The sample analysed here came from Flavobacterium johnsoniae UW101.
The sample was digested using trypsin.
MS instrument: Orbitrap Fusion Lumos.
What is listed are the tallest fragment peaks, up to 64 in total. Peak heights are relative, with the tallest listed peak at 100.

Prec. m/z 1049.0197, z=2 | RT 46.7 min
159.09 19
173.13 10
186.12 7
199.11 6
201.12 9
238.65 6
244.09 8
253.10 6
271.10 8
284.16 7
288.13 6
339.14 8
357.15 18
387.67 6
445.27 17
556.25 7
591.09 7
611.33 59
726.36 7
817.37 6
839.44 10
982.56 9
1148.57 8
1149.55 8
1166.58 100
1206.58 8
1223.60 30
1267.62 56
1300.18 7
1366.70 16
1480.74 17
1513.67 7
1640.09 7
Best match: WTSLENVTPTELDNFFR(me2) (confidence 85%) / something else (confidence 15%)
Mods: dimethylation on R17
Molecular formula: C96H141N23O30
Mass error: +1.6 ppm
Protein: Beta-lactamase (Fjoh_4807, A5FAG4)
Residues: 278-294
Fragment ions: 159.09 [imm. W], 173.13 [int. SL-CO], 186.12 [y1-NH3], 199.11 [int. TP], 201.12 [int. SL], 244.09 [int. EN], 288.13 [b2], 357.15 [b3-H2O], 611.33 [y4], 726.36 [y5], 839.44 [y6], 1148.57 [y9-H2O], 1149.55 [y9-NH3], 1166.58 [y9], 1267.62 [y10], 1366.70 [y11], 1480.74 [y12]